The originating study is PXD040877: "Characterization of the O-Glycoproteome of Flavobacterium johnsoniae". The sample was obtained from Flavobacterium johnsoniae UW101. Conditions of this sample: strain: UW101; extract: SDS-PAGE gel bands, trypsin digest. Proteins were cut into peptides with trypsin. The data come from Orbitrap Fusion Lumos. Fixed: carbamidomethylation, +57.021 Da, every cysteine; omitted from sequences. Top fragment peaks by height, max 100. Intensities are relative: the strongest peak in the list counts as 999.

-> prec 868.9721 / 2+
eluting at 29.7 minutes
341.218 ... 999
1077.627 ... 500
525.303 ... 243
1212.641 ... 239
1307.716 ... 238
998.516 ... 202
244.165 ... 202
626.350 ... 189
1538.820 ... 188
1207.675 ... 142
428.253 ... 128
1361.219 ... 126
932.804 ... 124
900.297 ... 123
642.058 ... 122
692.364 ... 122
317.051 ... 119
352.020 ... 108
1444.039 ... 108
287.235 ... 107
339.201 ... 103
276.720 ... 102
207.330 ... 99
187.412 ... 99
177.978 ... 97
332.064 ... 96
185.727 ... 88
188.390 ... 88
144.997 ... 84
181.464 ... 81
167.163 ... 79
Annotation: 244.165 (y2), 339.201 (internal PIQ), 341.218 (y3), 428.253 (y4), 525.303 (y5), 626.350 (y6), 998.516 (b9), 1077.627 (y10), 1212.641 (b11), 1307.716 (y12)
Match: KATETEPIQITPSPPK, probability 99%
PTMs: none | Elemental formula: C77H129N19O26 | Mass error: -3.4 ppm | Explained intensity: 57% | Backbone bonds with an ion: 8 of 15 | Taxon: Flavobacterium johnsoniae | Neutral mass: 1735.930 Da | Stretches of unproven order: K1-E4, T5-E6, P7-Q9, P15-K16